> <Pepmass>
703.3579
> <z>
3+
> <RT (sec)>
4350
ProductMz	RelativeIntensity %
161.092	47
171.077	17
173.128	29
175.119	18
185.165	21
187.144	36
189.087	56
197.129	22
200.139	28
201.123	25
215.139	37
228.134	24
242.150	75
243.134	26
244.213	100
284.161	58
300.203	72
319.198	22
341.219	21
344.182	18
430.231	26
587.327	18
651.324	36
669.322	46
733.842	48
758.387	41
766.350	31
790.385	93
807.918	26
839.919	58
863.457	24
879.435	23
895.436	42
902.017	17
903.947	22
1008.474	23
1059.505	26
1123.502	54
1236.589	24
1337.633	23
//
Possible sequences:
#1 TSLQVLETLDEIDKM(+15.99)SNR	firm, 99%
Molecular formula: C87H150N24O34S; Mass error: +2.5 ppm; Intensity explained: 82%; Cleavages seen: 13 of 17; Organism: Entamoeba histolytica; Measured neutral mass: 2107.052 Da; Order taken from the database: T1-S2, K14-N17
Identified fragments: 175.119 y_1 | 651.324 y_5 | 766.350 y_6 | 879.435 y_7 | 1008.474 y_8 | 1123.502 y_9 | 1236.589 y_10 | 1337.633 y_11 | 669.322 y_11++ | 733.842 y_12++ | 790.385 y_13++ | 839.919 y_14++ | 903.947 y_15++ | 189.087 b_2 | 430.231 b_4 | 587.327 y_5-CH4SO | 1059.505 y_9-CH4SO | 758.387 y_13-CH4SO++ | 807.918 y_14-CH4SO++ | 895.436 y_15-NH3++ | 171.077 b_2-H2O | 284.161 b_3-H2O | 161.092 a_2 | 173.128 int(SL-CO) | 187.144 int(TL-CO) | 197.129 int(TL-H2O) | 200.139 int(QV-CO) | 201.123 int(SL) | 215.139 int(TL) | 228.134 int(QV) | 242.150 int(LQ) | 243.134 int(LE) | 341.219 int(LQV) | 344.182 int(LET)

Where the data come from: The sample originates from Entamoeba histolytica HM-1:IMSS. Conditions of this sample: strain: HM-1:IMSS; material: trophozoites; genotype: empty vector (pEhEx-HA mock); treatment: DSP crosslinking; medium: BIS medium; extract: anti-HA co-immunoprecipitation eluate. The protease used was trypsin. Note that the instrument was Orbitrap Fusion Lumos.